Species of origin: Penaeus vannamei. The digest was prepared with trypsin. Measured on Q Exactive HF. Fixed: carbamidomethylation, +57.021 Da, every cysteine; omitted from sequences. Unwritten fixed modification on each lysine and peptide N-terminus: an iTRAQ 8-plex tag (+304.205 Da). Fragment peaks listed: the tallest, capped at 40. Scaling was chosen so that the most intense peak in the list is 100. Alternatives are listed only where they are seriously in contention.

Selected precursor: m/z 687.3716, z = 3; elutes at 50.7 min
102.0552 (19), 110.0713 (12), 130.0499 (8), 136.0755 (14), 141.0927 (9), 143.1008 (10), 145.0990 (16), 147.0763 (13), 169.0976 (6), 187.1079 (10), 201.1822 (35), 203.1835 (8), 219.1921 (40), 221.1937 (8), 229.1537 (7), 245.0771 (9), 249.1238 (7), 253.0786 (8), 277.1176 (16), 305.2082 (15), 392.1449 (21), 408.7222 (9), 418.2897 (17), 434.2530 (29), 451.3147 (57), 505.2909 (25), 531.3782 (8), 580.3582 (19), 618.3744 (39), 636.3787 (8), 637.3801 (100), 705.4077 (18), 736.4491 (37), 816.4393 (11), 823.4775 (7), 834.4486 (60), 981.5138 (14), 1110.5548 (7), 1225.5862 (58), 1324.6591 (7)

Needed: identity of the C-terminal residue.
K = lysine.

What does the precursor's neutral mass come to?
Applying (m/z − 1.00728) × 3 yields 2059.093 Da.

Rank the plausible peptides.
EALSEFEDVVGEK - confident

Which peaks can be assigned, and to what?
immonium E (102.0552), ED internal (245.0771), EF-CO internal (249.1238), EF internal (277.1176), FED internal (392.1449), b1 (434.2530), y1 (451.3147), b2 (505.2909), y2 (580.3582), b3 (618.3744), y3 (637.3801), b4 (705.4077), y4 (736.4491), b5-H2O (816.4393), b5 (834.4486), b6 (981.5138), b7 (1110.5548), b8 (1225.5862), b9 (1324.6591)